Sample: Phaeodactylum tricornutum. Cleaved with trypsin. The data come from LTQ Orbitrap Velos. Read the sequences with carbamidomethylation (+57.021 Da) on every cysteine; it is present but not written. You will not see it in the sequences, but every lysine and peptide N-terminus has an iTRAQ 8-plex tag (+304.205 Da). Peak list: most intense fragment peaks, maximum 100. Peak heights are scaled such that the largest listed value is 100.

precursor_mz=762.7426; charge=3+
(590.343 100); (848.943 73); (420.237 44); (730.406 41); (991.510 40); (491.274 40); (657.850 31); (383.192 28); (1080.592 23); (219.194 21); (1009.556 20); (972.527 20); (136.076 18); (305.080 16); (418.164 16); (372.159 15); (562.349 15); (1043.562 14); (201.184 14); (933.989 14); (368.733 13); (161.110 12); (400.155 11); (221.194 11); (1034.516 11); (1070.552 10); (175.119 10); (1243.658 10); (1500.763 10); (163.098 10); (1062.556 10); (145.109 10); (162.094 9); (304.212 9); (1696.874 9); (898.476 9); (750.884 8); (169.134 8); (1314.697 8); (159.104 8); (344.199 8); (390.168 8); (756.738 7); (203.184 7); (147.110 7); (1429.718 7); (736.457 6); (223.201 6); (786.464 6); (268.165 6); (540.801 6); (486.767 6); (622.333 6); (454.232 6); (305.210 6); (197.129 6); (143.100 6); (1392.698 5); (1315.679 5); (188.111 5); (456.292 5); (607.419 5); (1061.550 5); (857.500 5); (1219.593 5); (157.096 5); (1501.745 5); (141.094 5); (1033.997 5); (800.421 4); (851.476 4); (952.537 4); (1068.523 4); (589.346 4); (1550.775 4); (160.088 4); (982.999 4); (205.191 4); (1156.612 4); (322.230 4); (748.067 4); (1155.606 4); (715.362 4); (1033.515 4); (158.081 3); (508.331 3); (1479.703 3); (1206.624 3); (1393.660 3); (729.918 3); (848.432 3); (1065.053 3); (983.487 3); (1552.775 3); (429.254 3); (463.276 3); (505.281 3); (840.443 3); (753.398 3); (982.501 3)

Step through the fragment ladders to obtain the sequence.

Neutral mass 2285.206 Da (precursor m/z 762.7426, 3+).

y ladder, starting at 19.018 for water plus a proton, read from the C-terminus:
y1 175.119: +156.101 = R
y2 607.419: +432.300 = K(+304.21)
y3 736.457: +129.038 = E
y4 851.476: +115.019 = D
y5 952.537: +101.061 = T
y6 1009.556: +57.019 = G
y7 1080.592: +71.036 = A
y8 1243.658: +163.066 = Y
y9 1314.697: +71.039 = A
y10 1429.718: +115.021 = D
y11 1500.763: +71.045 = A
y13 1696.874: +196.111 = possibly P + V (order not shown)
From the final y ion to the whole peptide (MH+): 589.34 = possibly E + R, or V + W, after taking off the terminal +304.21 (order not shown)

b ions: N-terminus first, starting mass one proton (1.007):
b1 420.237: +419.230 = D with the terminal +304.21
b2 491.274: +71.037 = A
b3 590.343: +99.069 = V
b5 786.464: +196.121 = possibly P + V (order not shown)
b6 857.500: +71.036 = A
b7 972.527: +115.027 = D
b8 1043.562: +71.035 = A
b9 1206.624: +163.062 = Y
b 1550.775: +344.151 = residues not identified by this step
Remaining mass between the last b ion and MH+ - H2O: 717.43 = residues not identified by this step

Together the steps give DAV[196.121]ADAYAGTDEKR, with each open stretch written as its mass.

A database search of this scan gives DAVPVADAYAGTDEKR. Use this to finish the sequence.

196.121: PV, 196.121 by calculation
The peptide's calculated mass is 2285.211 Da.

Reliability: almost certain
Assignments: 590.343 b3 | 848.943 y13^2+ | 420.237 b1 | 491.274 b2 | 657.850 y9^2+ | 383.192 int. PVAD | 1080.592 y7 | 1009.556 y6 | 972.527 b7 | 136.076 imm Y | 562.349 a3 | 1043.562 b8 | 933.989 y15^2+ | 368.733 y3^2+ | 175.119 y1 | 1243.658 y8 | 1500.763 y11 | 304.212 y2^2+ | 1696.874 y13 | 898.476 y14^2+ | 750.884 y11^2+ | 169.134 int. VP-CO | 1314.697 y9 | 756.738 parent-H2O^3+ | 1429.718 y10 | 736.457 y3 | 786.464 b5 | 268.165 int. AVP | 540.801 y7^2+ | 622.333 y8^2+ | 454.232 int. PVADA | 305.210 intact tag | 197.129 int. VP | 607.419 y2 | 857.500 b6 | 800.421 y12^2+ | 851.476 y4 | 952.537 y5 | 1550.775 b13 | 715.362 y10^2+ | 1206.624 b9 | 463.276 a2 | 505.281 y6^2+